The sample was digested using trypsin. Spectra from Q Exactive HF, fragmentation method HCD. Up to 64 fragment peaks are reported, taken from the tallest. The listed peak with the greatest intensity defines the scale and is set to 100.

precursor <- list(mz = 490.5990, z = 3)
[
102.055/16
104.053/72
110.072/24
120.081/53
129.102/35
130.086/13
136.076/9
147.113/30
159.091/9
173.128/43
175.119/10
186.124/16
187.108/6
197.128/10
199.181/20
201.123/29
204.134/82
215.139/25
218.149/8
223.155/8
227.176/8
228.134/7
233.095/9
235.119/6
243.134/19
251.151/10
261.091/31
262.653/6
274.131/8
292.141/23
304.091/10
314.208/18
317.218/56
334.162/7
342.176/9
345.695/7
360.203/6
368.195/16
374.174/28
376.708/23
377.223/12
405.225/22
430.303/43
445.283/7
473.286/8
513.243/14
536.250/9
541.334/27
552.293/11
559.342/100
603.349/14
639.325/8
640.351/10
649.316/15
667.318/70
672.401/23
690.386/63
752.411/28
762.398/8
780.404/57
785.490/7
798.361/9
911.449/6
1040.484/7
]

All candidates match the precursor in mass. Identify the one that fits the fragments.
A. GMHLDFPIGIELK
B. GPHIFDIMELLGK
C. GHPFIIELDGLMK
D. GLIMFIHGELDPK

Choice B (GPHIFDIMELLGK). The b and y ion matches total 4 for A, 15 for B, 3 for C and 1 for D.

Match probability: 99%
Fragment matches: y1 at 147.113; y2 at 204.134; y3 at 317.218; y4 at 430.303; y5 at 559.342; y6 at 690.386; y6^2 at 345.695; b3 at 292.141; b4 at 405.225; b5 at 552.293; b6 at 667.318; b6^2 at 334.162; b7 at 780.404; b8 at 911.449; b9 at 1040.484; y1-H2O at 129.102; y1-NH3 at 130.086; y2-H2O at 186.124; y2-NH3 at 187.108; y5-H2O at 541.334; b3-H2O at 274.131; b6-H2O at 649.316; b7-H2O at 762.398; a6 at 639.325; a7 at 752.411; internal-LL-CO at 199.181; internal-EL-CO at 215.139; internal-HI-CO at 223.155; internal-LL at 227.176; internal-ME-CO at 233.095; internal-PH at 235.119; internal-EL at 243.134; internal-HI at 251.151; internal-ME at 261.091; internal-IME at 374.174; internal-HIFD at 513.243; imm(E) at 102.055; imm(M) at 104.053; imm(H) at 110.072; imm(F) at 120.081